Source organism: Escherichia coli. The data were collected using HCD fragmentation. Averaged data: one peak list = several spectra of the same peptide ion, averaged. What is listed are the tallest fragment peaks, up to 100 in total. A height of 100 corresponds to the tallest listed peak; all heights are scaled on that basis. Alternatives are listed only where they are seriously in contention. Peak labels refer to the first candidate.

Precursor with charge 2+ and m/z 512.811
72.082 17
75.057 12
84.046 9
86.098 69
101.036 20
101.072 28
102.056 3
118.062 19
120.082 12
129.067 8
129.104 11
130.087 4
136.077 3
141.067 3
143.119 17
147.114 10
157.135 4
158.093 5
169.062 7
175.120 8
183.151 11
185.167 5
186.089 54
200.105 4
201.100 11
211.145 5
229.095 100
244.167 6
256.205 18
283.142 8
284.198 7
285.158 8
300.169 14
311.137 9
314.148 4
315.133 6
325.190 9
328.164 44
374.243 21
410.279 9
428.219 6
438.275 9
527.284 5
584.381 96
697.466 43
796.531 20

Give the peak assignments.
147.114: y1+ +K
374.243: y4+ +GGL
244.167: y5++ +I
584.381: y6+ +P
697.466: y7+ +L
796.531: y8+ +V
101.036: b1+ +(+43.01)-G
229.095: b2+ +Q
328.164: b3+ +V
129.104: y1-H2O+
130.087: y1-NH3+
311.137: b3-NH3+
201.100: a2+
300.169: a3+
183.151: int. LP-CO
211.145: int. LP
325.190: int. PIGG
438.275: int. QVLP
72.082: V immonium
84.046: Q-NH3 immonium
86.098: L/I immonium
101.072: Q immonium

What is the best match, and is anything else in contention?
(+43.01)-GQVLPIGGLK
Certainty: confident, 99%